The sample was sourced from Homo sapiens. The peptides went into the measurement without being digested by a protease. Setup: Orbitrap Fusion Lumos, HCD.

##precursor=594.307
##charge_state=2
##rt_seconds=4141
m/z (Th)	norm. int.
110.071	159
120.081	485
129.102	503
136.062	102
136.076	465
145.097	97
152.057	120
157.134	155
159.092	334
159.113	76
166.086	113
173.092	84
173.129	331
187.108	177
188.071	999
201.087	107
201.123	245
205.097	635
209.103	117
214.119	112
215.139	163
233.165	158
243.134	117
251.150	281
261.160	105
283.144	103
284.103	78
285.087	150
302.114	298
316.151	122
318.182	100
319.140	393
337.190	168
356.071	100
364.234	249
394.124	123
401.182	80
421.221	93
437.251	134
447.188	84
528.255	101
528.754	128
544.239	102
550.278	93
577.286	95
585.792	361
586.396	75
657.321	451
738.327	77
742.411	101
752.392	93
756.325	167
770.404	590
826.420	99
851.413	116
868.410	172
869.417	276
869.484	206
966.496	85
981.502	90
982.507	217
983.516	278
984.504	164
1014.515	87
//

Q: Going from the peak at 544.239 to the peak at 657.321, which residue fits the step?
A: That is a gap of 113.082, so it matches leucine or isoleucine (L/I) (residue mass 113.084).

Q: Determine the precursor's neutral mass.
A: The value is 1186.599 Da, the product of (m/z − 1.00728) and 2.

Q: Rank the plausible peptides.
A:
1) KANDDIIVNW	99%

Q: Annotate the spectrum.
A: y1 at 205.097 | b7 at 770.404 | b6 at 657.321 | y2 at 319.140 | prec-NH3++ at 585.792 | immonium W at 159.092 | y2-NH3 at 302.114 | b9 at 983.516 | b5 at 544.239 | a7 at 742.411 | b7-H2O at 752.392 | b9-NH3 at 966.496 | y3-NH3 at 401.182